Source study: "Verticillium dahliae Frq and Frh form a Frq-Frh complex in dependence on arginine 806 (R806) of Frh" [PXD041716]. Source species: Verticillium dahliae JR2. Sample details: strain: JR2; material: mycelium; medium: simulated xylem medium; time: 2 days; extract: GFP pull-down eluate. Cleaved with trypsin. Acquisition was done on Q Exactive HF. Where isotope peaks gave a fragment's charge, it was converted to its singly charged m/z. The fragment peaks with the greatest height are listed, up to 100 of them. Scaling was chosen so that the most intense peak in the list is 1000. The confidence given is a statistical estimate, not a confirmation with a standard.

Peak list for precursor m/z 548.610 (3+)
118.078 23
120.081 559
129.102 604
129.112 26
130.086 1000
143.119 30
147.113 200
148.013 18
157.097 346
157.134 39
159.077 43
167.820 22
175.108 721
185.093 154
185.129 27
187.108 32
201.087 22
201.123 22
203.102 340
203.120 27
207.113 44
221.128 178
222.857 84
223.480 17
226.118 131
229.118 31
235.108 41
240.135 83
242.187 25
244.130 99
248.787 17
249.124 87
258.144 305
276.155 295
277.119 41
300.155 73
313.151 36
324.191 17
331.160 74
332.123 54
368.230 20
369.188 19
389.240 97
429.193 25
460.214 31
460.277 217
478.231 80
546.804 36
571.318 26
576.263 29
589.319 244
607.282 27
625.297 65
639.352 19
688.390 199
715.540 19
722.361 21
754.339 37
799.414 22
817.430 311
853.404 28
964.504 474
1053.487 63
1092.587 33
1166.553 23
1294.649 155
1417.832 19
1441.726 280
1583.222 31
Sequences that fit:
  TTFSDKFEVEAIEK, 99%
Modifications: none
Molecular formula: C74H114N16O26
Observed mass: 1642.808 Da
Peak annotations: 130.086 = y1-NH3, 175.108 = a2, 129.102 = y1-H2O, 120.081 = imm. F, 964.504 = y8, 203.102 = b2, 817.430 = y7, 258.144 = y2-H2O, 276.155 = y2, 1441.726 = y12, 589.319 = y5, 460.277 = y4, 147.113 = y1, 688.390 = y6, 221.128 = internal-TF-CO, 1294.649 = y11, 185.093 = b2-H2O, 244.130 = internal-DK, 389.240 = y3, 249.124 = internal-TF, 478.231 = internal-FSDK, 331.160 = internal-SDK, 300.155 = internal-VEA, 207.113 = internal-FS-CO, 277.119 = internal-FE, 235.108 = internal-FS, 157.134 = internal-AI-CO, 313.151 = internal-SDK-H2O, 546.804 = y9++, 1092.587 = y9, 229.118 = internal-EV, 185.129 = internal-AI, 201.087 = internal-EA, 799.414 = y7-H2O, 201.123 = internal-EV-CO